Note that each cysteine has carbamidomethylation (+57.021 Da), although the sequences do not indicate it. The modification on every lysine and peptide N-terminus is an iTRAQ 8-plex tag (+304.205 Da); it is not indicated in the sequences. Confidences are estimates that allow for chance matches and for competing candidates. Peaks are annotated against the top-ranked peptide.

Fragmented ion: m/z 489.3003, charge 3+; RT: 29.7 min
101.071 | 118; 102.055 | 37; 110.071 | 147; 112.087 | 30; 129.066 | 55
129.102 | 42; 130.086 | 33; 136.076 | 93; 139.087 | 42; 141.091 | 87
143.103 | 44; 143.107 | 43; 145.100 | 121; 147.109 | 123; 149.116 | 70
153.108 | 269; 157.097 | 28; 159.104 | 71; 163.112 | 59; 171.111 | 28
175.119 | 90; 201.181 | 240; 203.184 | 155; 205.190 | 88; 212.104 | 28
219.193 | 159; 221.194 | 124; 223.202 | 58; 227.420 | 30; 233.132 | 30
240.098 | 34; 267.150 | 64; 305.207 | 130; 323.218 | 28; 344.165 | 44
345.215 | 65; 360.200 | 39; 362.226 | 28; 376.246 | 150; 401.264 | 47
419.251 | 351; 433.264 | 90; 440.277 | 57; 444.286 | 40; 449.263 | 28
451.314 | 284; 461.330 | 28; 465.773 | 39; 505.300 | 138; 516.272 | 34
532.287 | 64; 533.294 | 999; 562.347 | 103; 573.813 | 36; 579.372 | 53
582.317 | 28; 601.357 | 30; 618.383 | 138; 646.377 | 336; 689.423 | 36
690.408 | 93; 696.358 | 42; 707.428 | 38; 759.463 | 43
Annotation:
| m/z | ion |
|---|---|
| 451.314 | y1 |
| 579.372 | y2 |
| 707.428 | y3 |
| 419.251 | b1 |
| 533.294 | b2 |
| 646.377 | b3 |
| 759.463 | b4 |
| 562.347 | y2-NH3 |
| 689.423 | y3-H2O |
| 690.408 | y3-NH3 |
| 516.272 | b2-NH3 |
| 505.300 | a2 |
| 618.383 | a3 |
| 101.071 | Q immonium |
Match: NNLIQQK (99%)
Modified residues: only the fixed ones
Formula: C50[13C]14H112N18[15N]2O18
Calculated mass: 1464.8874 Da
Intensity explained: 44%
Cleavages seen: 6 of 6
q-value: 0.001
Observed mass: 1464.879 Da

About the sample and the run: The sample was sourced from Capra hircus. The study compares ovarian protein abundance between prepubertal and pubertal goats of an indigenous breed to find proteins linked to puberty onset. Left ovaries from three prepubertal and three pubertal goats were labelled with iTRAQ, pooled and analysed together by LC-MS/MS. Conditions of this sample: strain: Anhui white goat; material: ovary; itraq mix: prepubertal and pubertal ovaries. Peptides were generated by digestion with trypsin. Run on Q Exactive HF.